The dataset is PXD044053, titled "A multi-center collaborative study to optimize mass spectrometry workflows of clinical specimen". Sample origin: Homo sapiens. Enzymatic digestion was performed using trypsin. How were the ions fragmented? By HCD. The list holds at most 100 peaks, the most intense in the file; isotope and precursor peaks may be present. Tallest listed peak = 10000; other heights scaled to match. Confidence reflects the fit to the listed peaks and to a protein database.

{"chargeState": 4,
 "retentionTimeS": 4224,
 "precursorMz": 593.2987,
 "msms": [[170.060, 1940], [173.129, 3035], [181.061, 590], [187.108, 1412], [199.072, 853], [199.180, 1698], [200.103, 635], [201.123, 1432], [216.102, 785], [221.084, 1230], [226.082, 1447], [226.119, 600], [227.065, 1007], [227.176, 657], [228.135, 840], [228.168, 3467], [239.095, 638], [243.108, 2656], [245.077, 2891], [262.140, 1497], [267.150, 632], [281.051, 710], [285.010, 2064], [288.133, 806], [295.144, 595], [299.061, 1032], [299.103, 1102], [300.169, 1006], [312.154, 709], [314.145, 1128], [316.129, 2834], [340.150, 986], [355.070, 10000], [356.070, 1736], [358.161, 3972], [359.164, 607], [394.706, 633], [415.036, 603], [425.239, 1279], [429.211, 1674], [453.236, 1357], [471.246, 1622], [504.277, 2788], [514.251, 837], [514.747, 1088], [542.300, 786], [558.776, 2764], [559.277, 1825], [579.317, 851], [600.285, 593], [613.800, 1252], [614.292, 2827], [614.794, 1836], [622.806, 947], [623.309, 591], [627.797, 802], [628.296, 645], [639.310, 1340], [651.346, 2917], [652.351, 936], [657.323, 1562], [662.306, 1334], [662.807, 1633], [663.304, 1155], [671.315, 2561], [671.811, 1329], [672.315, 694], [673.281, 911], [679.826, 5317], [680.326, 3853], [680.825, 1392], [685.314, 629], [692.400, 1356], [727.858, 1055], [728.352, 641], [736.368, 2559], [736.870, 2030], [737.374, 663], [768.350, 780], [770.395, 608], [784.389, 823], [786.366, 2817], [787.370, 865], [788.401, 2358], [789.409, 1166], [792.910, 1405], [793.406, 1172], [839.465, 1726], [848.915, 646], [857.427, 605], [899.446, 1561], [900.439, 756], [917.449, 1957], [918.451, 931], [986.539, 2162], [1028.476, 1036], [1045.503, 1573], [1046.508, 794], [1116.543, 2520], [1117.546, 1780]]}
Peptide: EDLIWELLNQAQEHFGK[+57.0215]DK 0.90
Molecular formula: C106H160N28O34 | Theoretical neutral mass: 2369.1652 Da | Share of listed intensity explained: 65% | Protein match: Serotransferrin (TF, P02787) | Residues: 279-297
Marked peaks:
mz,ion
679.83,y11 2+
358.16,b3
680.33,y11 2+ M+1
651.35,y5
245.08,b2
316.13,internal WE
614.29,y10-NH3 2+
786.37,b6
504.28,y4
558.78,y9 2+
243.11,internal NQ
671.32,y11-NH3 2+
736.37,y12 2+
1116.54,y9
788.40,y6
736.87,y12 2+ M+1
917.45,y7
614.79,y10-NH3 2+ M+1
559.28,y9 2+ M+1
1117.55,y9 M+1
199.18,internal LI-CO
429.21,internal IWE
471.25,b4
1045.50,y8
657.32,b5
899.45,b7
262.14,y2
792.91,y13 2+
680.83,y11 2+ M+2
453.24,b4-H2O
639.31,b5-H2O
671.81,y11-NH3 2+ M+1
613.80,y10-H2O 2+
793.41,y13 2+ M+1
789.41,y6 M+1
314.15,internal NQA
514.75,y8-NH3 2+
727.86,y12-NH3 2+
1028.48,y8-NH3
227.07,b2-H2O
300.17,internal IW
340.15,b3-H2O
622.81,y10 2+
652.35,y5 M+1
918.45,y7 M+1
787.37,b6 M+1
228.14,internal LN
514.25,y8-H2O 2+
784.39,y13-NH3 2+
288.13,internal WE-CO
1046.51,y8 M+1
542.30,internal LIWE
768.35,b6-H2O
672.32,y11-NH3 2+ M+2
737.37,y12 2+ M+2
227.18,internal LI
848.92,y14-NH3 2+
200.10,internal QA
394.71,y6 2+
770.40,y6-H2O
359.16,b3 M+1
857.43,y14 2+
623.31,y10 2+ M+1